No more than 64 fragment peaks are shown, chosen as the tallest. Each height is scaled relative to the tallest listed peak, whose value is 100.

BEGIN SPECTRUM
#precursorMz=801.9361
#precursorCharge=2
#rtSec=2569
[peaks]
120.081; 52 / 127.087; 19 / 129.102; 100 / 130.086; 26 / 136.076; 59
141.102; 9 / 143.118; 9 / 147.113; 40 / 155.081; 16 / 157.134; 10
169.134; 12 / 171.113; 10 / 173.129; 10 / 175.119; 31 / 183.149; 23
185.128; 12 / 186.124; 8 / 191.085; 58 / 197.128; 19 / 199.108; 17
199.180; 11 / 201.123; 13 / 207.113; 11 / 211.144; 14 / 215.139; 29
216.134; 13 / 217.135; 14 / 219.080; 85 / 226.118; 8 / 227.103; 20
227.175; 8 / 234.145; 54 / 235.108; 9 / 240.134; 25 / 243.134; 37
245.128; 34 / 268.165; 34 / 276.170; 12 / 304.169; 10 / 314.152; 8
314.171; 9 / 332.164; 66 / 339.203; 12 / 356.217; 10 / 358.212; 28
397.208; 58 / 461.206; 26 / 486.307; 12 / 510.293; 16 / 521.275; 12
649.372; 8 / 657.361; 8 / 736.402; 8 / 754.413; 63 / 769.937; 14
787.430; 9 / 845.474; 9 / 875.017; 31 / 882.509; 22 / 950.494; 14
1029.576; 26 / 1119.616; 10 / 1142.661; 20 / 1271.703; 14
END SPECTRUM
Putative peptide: M(+15.99)ALELFKPFIYSK
Probability correct: 99%
Other possibilities: none
Modified residues: oxidation on M1 | Explained intensity: 75% | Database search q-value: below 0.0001 | Precursor neutral mass: 1601.858 Da
Interpreted peaks:
* 129.102 = y1-H2O
* 219.080 = b2
* 332.164 = b3
* 754.413 = y6
* 136.076 = imm(Y)
* 191.085 = a2
* 397.208 = y3
* 234.145 = y2
* 120.081 = imm(F)
* 147.113 = y1
* 243.134 = internal LE
* 245.128 = internal PF
* 268.165 = b3-CH4SO
* 215.139 = internal LE-CO
* 358.212 = internal PFI
* 1029.576 = y8
* 461.206 = b4
* 130.086 = y1-NH3
* 882.509 = y7
* 1142.661 = y9
* 155.081 = b2-CH4SO
* 510.293 = y4
* 1271.703 = y10
* 217.135 = internal PF-CO
* 769.937 = precursor-CH4SO++
* 216.134 = y2-H2O
* 486.307 = internal LFKP
* 276.170 = internal FK
* 185.128 = internal AL
* 521.275 = internal PFIY
* 157.134 = internal AL-CO
* 304.169 = a3
* 356.217 = internal LEL
* 314.171 = internal ALE
* 657.361 = y5
* 314.152 = b3-H2O
* 736.402 = y6-H2O

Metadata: The origin of the sample is Aliivibrio salmonicida LFI1238. Experimental condition: strain: LFI1238; medium: minimal medium with 1% beta-chitin as sole carbon source; time: mid-exponential phase. The protease used was trypsin. The measurements used Q Exactive as the mass spectrometer and HCD for fragmentation.